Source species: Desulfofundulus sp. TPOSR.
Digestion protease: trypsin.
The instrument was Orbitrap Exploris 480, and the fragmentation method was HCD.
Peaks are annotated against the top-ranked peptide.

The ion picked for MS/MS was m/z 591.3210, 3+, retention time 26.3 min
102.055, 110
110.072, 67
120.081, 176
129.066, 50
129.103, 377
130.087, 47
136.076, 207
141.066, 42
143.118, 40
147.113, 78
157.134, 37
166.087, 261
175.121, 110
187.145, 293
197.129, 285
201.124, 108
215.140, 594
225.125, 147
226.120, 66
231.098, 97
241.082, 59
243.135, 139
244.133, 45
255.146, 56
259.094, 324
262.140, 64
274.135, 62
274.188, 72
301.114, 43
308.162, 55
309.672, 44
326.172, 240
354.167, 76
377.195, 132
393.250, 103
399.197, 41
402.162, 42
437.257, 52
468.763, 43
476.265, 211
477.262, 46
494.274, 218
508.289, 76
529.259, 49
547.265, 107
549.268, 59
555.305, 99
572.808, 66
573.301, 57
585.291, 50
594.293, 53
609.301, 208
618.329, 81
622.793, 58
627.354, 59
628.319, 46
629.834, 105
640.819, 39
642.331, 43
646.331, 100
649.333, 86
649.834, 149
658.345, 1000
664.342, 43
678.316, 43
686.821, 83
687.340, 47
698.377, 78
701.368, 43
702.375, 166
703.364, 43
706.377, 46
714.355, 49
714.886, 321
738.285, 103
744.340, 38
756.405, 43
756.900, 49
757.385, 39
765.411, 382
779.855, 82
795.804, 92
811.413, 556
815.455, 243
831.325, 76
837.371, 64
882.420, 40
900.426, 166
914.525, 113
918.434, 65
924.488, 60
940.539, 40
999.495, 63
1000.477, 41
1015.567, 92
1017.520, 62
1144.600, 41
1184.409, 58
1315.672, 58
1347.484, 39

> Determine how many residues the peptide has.
Its length is 15 residues.

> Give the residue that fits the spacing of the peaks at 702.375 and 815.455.
Peak-to-peak difference 113.080; matches leucine or isoleucine (L/I), residue mass 113.084.

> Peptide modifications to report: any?
No, nothing to report.

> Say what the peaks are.
147.113: y1 +K, 262.140: y2 +D, 399.197: y3 +H, 555.305: y4 +R, 702.375: y5 +F, 815.455: y6 +L, 914.525: y7 +V, 1015.567: y8 +T, 508.289: y8++, 1144.600: y9 +E, 572.808: y9++, 629.834: y10++ +N, 1315.672: y11 +G, 658.345: y11++, 714.886: y12++ +L, 765.411: y13++ +T, 243.135: b2 +EL, 757.385: b7, 129.103: y1-H2O, 130.087: y1-NH3, 244.133: y2-H2O, 649.333: y11-H2O++, 649.834: y11-NH3++, 706.377: y12-NH3++, 756.405: y13-H2O++, 756.900: y13-NH3++, 225.125: b2-H2O, 326.172: b3-H2O, 102.055: a1, 215.140: a2, 201.124: int. TV, 231.098: int. ET, 301.114: int. GNE, 402.162: int. GNET, 110.072: imm. H, 120.081: imm. F

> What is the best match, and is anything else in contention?
* ELTLGNETVLFRHDK: secure